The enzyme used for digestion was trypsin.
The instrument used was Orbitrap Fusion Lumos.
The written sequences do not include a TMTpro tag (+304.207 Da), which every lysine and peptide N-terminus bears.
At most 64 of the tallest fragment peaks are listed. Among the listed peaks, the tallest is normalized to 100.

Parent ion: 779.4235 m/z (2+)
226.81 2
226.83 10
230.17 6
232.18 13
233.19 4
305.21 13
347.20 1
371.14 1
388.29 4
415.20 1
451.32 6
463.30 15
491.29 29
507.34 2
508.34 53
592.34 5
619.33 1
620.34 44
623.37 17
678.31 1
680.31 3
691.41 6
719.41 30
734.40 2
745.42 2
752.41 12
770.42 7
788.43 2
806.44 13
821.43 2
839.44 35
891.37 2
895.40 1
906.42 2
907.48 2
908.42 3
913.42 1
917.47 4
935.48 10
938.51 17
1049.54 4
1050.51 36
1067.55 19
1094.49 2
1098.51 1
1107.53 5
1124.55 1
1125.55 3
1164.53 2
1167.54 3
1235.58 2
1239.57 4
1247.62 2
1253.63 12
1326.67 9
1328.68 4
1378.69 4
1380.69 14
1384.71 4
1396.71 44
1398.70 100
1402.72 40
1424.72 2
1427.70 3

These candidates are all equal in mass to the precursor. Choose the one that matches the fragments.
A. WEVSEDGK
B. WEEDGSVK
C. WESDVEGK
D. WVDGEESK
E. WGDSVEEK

A; WEVSEDGK. Matches (b and y ions) = 14 for A, 6 for B, 8 for C, 4 for D and 4 for E.

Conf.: confident
Labelled peaks: 451.32: y1, 508.34: y2, 623.37: y3, 752.41: y4, 839.44: y5, 938.51: y6, 1067.55: y7, 491.29: b1, 620.34: b2, 719.41: b3, 806.44: b4, 935.48: b5, 1050.51: b6, 1107.53: b7, 734.40: y4-H2O, 821.43: y5-H2O, 1049.54: y7-H2O, 788.43: b4-H2O, 917.47: b5-H2O, 463.30: a1, 592.34: a2, 691.41: a3, 907.48: a5, 770.42: p-H2O 2+, 305.21: intact tag